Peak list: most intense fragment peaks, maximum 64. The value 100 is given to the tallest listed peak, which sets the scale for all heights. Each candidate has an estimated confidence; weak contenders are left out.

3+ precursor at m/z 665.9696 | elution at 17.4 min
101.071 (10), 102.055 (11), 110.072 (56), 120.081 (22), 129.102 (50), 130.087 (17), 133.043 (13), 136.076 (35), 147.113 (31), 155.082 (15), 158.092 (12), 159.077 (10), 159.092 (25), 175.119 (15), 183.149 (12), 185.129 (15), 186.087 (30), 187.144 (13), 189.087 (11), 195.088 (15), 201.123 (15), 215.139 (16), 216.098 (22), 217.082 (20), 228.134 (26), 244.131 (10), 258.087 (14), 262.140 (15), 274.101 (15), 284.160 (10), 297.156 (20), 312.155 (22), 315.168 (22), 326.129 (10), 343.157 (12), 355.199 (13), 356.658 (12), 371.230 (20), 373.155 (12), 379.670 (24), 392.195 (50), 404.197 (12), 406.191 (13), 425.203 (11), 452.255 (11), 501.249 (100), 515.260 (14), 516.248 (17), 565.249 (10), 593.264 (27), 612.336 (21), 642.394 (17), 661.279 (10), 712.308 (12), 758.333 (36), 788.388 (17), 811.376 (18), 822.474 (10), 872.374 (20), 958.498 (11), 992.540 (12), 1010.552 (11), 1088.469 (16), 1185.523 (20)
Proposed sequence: HGMKEEVPGWQEYYDK
Assignment confidence: almost certain, 99%
Backbone bonds with an ion: 8 of 15 | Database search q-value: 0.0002 | Organism: Saccharomyces cerevisiae
Peaks accounted for: 101.071: Imm-Q | 102.055: Imm-E | 110.072: Imm-H | 129.102: y_1-H2O | 130.087: y_1-NH3 | 136.076: Imm-Y | 147.113: y_1 | 159.092: Imm-W | 195.088: b_2 | 244.131: y_2-H2O | 262.140: y_2 | 326.129: b_3 | 356.658: b_6^2+ | 406.191: b_7^2+ | 425.203: y_3 | 593.264: y_9^2+ | 712.308: b_6 | 811.376: b_7 | 1088.469: y_8 | 1185.523: y_9
Likely interfering peptide: KLEPSGPISTINPC[+57.0215]PPC[+57.0215]K, 3+, precursor 665.67. Ions: 371.230: b_3 | 404.197: y_3 | 501.249: y_4 | 612.336: b_6 | 661.279: y_5 | 758.333: y_6 | 822.474: b_8 | 872.374: y_7 | 1010.552: b_10

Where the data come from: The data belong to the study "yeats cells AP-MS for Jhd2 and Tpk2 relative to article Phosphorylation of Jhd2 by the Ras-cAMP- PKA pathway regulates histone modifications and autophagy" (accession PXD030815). Organism: Saccharomyces cerevisiae. Sample conditions: material: affinity-purified protein complexes from cell lysate; medium: YPD rich medium; time: grown to OD600 1.0; extract: anti-FLAG or IgG bead affinity purification, on-bead trypsin digest. Proteolysis was carried out with trypsin. Spectra were acquired by HCD fragmentation; the instrument was Q Exactive HF.